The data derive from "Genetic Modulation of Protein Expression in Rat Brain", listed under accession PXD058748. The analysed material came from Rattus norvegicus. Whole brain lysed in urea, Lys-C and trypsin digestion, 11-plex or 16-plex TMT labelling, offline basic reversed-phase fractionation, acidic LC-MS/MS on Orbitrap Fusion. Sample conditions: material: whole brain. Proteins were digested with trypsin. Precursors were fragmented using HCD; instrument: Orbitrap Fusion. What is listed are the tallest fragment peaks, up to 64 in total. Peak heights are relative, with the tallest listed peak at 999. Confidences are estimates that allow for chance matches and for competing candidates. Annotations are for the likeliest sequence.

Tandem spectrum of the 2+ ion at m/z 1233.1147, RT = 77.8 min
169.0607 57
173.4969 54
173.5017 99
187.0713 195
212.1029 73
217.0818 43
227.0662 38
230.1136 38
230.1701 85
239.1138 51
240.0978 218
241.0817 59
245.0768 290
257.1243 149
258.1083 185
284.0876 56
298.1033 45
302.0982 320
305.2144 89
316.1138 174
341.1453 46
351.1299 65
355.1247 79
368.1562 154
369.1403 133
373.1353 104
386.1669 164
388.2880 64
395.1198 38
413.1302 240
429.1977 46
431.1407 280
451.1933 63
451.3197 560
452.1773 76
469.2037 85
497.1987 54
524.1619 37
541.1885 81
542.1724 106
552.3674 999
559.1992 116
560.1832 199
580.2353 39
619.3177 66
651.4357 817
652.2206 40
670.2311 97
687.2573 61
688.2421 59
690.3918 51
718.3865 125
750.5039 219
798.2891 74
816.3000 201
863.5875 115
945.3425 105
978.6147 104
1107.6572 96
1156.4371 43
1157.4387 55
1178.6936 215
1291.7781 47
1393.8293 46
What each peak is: 169.0607 = b2-H2O; 187.0713 = b2; 212.1029 = int. QT-H2O; 217.0818 = int. ED-CO; 227.0662 = int. ED-H2O; 230.1136 = int. QT; 240.0978 = int. EQ-H2O; 245.0768 = int. ED; 257.1243 = int. QQ; 258.1083 = int. EQ; 284.0876 = int. GED-H2O; 298.1033 = b3-H2O; 302.0982 = int. GED; 305.2144 = whole tag; 316.1138 = b3; 355.1247 = int. DEQ-H2O; 368.1562 = int. EQQ-H2O; 373.1353 = int. DEQ; 386.1669 = int. EQQ; 413.1302 = b4-H2O; 429.1977 = int. IAED; 431.1407 = b4; 451.3197 = y1; 542.1724 = b5-H2O; 552.3674 = y2; 560.1832 = b5; 651.4357 = y3; 670.2311 = b6-H2O; 688.2421 = b6; 750.5039 = y4; 798.2891 = b7-H2O; 816.3000 = b7; 863.5875 = y5; 945.3425 = b8; 978.6147 = y6; 1107.6572 = y7; 1156.4371 = b10-H2O; 1157.4387 = b10-H2O M+1; 1178.6936 = y8; 1291.7781 = y9
Interpretation: [+42.0106]-SGEDEQQEQTIAEDLVVTK[+304.2071]
P(correct): 0.99
Matched intensity: 81%
Bond coverage: 16 of 18
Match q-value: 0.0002
Protein: Proliferation-associated protein 2G4 (Pa2g4, Q6AYD3)
Position in protein: 2-20
Taxon: Rattus norvegicus
Measured neutral mass: 2464.215 Da